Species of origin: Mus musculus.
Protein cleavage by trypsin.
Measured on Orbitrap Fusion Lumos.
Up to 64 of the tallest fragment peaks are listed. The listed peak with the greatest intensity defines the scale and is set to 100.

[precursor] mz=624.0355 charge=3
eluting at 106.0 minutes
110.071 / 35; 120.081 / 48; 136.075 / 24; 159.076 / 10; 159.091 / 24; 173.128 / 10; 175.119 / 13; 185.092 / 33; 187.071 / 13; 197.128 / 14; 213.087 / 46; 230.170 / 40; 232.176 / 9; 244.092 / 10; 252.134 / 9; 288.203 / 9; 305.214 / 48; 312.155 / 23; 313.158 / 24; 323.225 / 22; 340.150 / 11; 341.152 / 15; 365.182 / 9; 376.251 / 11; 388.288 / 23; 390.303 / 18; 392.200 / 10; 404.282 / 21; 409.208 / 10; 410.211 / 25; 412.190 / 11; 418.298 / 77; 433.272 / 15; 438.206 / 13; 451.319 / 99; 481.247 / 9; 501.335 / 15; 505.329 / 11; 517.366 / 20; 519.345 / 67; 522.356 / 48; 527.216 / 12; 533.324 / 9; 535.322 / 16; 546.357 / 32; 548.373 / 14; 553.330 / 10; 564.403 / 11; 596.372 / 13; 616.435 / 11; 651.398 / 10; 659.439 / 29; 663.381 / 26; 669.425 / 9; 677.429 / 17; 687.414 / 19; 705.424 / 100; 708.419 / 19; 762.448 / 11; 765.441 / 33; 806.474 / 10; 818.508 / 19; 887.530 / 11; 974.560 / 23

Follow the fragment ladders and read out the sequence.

Neutral precursor mass: 1869.085 Da, from m/z 624.0355 at charge 3+.

y ions, from the C-terminus, starting at water plus a proton (19.018):
y1 451.319: +432.301 = K(+304.21)
y2 522.356: +71.037 = A
y3 651.398: +129.042 = E
y4 708.419: +57.021 = G
y5 765.441: +57.022 = G
Step from the last y ion to MH+: 1104.65 = a gap of unknown composition

b ions, from the N-terminus, starting at a proton (1.007):
b1 418.298: +417.291 = L/I with the terminal +304.21
b2 519.345: +101.047 = T
b3 705.424: +186.079 = W
b4 818.508: +113.084 = L/I

Between the cleavages of b 818.508 and y 765.441, by the precursor mass: 287.15 = a gap consistent with M + R

The steps fix (tmtpro)-LTWL<gap 287.15>GGEAK(tmtpro), where a mass stands for residues that they leave open. L stands for leucine or isoleucine, which have the same mass.

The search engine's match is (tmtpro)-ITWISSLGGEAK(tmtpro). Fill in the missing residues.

287.15 = SSL (calculated 287.148)
The peptide's calculated mass is 1869.086 Da.

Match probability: 99%
Ion assignments:
705.424 → b3
451.319 → y1
418.298 → b1
519.345 → b2
522.356 → y2
305.214 → intact tag
765.441 → y5
159.091 → W immonium
974.560 → b6-H2O
818.508 → b4
687.414 → b3-H2O
708.419 → y4
390.303 → a1
677.429 → a3
501.335 → b2-H2O
187.071 → int. GE
887.530 → b5-H2O
505.329 → y2-NH3
651.398 → y3
244.092 → int. GGE
159.076 → int. GE-CO